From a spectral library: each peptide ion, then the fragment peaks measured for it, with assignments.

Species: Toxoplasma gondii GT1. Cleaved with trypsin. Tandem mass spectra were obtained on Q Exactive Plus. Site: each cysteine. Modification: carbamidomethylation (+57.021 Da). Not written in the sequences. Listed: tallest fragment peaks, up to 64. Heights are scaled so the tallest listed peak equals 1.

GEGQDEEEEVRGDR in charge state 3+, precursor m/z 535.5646
- 112.087 0.082 imm R-NH3
- 129.102 0.520
- 130.085 0.100
- 141.066 0.408
- 147.113 0.243
- 155.081 0.071
- 159.076 0.402 a2
- 167.055 0.091
- 173.129 0.078
- 175.119 0.886 y1
- 181.096 0.110
- 185.091 0.225
- 186.087 0.088
- 187.071 0.346 b2
- 187.107 0.073
- 213.086 0.138
- 226.081 0.076 b3-H2O
- 231.099 0.083
- 239.095 0.071
- 241.082 0.093
- 243.108 0.085
- 258.145 0.104
- 266.151 0.078
- 299.062 0.798
- 301.673 0.094 y5++
- 338.134 0.080
- 354.208 0.731
- 366.193 0.079 y6++
- 381.177 0.224
- 390.212 0.229
- 392.552 0.380
- 401.213 0.128
- 414.707 0.289
- 415.203 0.113
- 429.199 0.075
- 429.701 0.087
- 430.718 0.267 y7++
- 486.238 0.096 y4-NH3
- 495.237 0.124 y8++
- 497.743 0.090
- 506.747 0.962
- 515.592 0.106
- 522.300 0.079
- 523.272 0.116
- 529.598 0.248
- 529.928 0.321
- 530.810 0.227
- 542.265 0.281
- 550.756 0.088 y9-H2O++
- 559.758 0.363 y9++
- 579.813 0.197
- 585.781 0.558
- 586.345 0.529
- 602.799 0.107
- 617.269 0.687 y10++
- 635.814 0.074
- 637.332 0.250
- 637.826 0.098
- 691.350 0.205
- 701.850 0.295
- 709.810 1.000 y12++
- 715.851 0.225
- 921.334 0.103
- 925.480 0.072
Est. probability: 0.99

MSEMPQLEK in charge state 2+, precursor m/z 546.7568
- 84.045 0.096 imm E-H2O
- 84.081 0.279 imm K-NH3
- 86.097 0.877 imm L/I
- 101.071 0.082 imm Q
- 102.055 0.151 imm E
- 104.053 1.000 imm M
- 110.072 0.099
- 120.081 0.155
- 129.102 0.347 y1-H2O
- 130.086 0.047 y1-NH3
- 136.075 0.605
- 141.102 0.038
- 146.063 0.266
- 147.112 0.194 y1
- 169.096 0.038
- 175.119 0.157
- 187.144 0.031
- 191.084 0.369 a2
- 199.070 0.078 internal-SE-H2O
- 201.070 0.147 b2-H2O
- 217.082 0.107 internal-SE
- 219.079 0.239 b2
- 226.118 0.246 internal-PQ
- 229.093 0.037
- 230.113 0.040
- 233.163 0.080
- 234.144 0.113
- 242.149 0.046 internal-QL
- 249.159 0.490
- 276.156 0.044 y2
- 277.154 0.049
- 307.677 0.041 y5++
- 330.111 0.235 b3-H2O
- 339.201 0.153 internal-PQL
- 342.177 0.047
- 347.229 0.050
- 348.121 0.254 b3
- 389.237 0.149 y3
- 468.243 0.136 internal-PQLE
- 475.286 0.030
- 517.304 0.116 y4
- 518.308 0.118
- 579.310 0.032
- 583.313 0.041
- 588.369 0.042
- 614.349 0.720 y5
- 617.374 0.031
- 636.349 0.050
- 702.405 0.077
- 730.413 0.039
- 731.419 0.075
- 745.391 0.247 y6
- 746.383 0.031
- 799.431 0.039
- 816.458 0.223
- 817.447 0.040
- 834.400 0.069
- 856.415 0.040 y7-H2O
- 864.463 0.116
- 874.429 0.175 y7
- 961.464 0.298 y8
- 963.526 0.043
- 979.494 0.039
- 980.504 0.041
Est. probability: 0.99

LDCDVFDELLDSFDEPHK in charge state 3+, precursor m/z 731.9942
- 172.506 0.120
- 183.113 0.210
- 185.054 0.151
- 187.142 0.818
- 200.102 0.215
- 201.121 0.287 a2
- 215.138 0.201
- 221.127 0.529
- 228.097 0.218
- 229.116 0.480 b2
- 229.935 0.166
- 232.139 0.286
- 235.117 0.156
- 246.107 0.180
- 263.102 0.208
- 272.159 0.126
- 276.062 0.200
- 284.170 0.133 y2
- 315.165 0.125
- 322.186 0.153
- 347.172 0.186
- 351.660 0.121
- 369.198 0.526
- 375.131 0.238 internal-CDV
- 378.911 0.293
- 381.223 0.829 y3
- 383.189 0.131
- 391.089 0.221 internal-DCD
- 400.144 0.148
- 482.281 0.283
- 510.270 0.204 y4
- 625.297 0.195 y5
- 652.388 0.814
- 700.649 0.128
- 749.423 0.187
- 780.446 1.000
- 850.459 0.288
- 859.394 0.551 y7
- 879.510 0.619
- 901.464 0.272
- 949.528 0.204
- 974.418 0.850 y8
- 992.591 0.520
- 994.383 0.163 b8
- 1087.504 0.654 y9
- 1155.630 0.174
- 1156.669 0.249
- 1248.695 0.235
- 1284.710 0.262
- 1285.691 0.582
- 2054.720 0.161
Est. probability: 0.99

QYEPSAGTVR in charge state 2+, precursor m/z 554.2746
- 84.045 0.145 imm E-H2O
- 84.081 0.209
- 86.097 0.237
- 89.414 0.037
- 97.299 0.069
- 101.071 0.048 a1
- 102.055 0.317 imm E
- 110.072 0.148
- 115.087 0.045
- 129.102 0.170
- 136.075 0.169 imm Y
- 141.102 0.034
- 143.081 0.044
- 147.113 0.045
- 166.061 0.045
- 169.097 0.047
- 171.149 0.231
- 173.128 0.047
- 175.119 0.319 y1
- 178.051 0.058
- 185.092 0.066 internal-PS
- 199.144 0.151
- 235.118 0.046
- 246.124 0.180
- 247.108 0.360
- 252.541 0.037
- 264.134 0.187 a2
- 274.118 0.145 b2-H2O
- 275.104 0.055 b2-NH3
- 292.129 0.086 b2
- 344.192 0.316 y7++
- 359.072 0.037
- 403.160 0.168 b3-H2O
- 421.171 0.076 b3
- 432.254 0.187 y4
- 444.789 0.040
- 489.687 0.052
- 503.292 0.166 y5
- 506.739 0.043
- 521.774 0.176
- 545.270 0.591 p-H2O++
- 590.322 0.266 y6
- 644.000 0.047
- 687.377 1.000 y7
- 690.925 0.046
- 720.341 0.054
- 807.378 0.049
- 816.413 0.253 y8
- 875.404 0.051
- 908.412 0.229
- 979.485 0.051 y9
- 1056.648 0.042
Est. probability: 0.99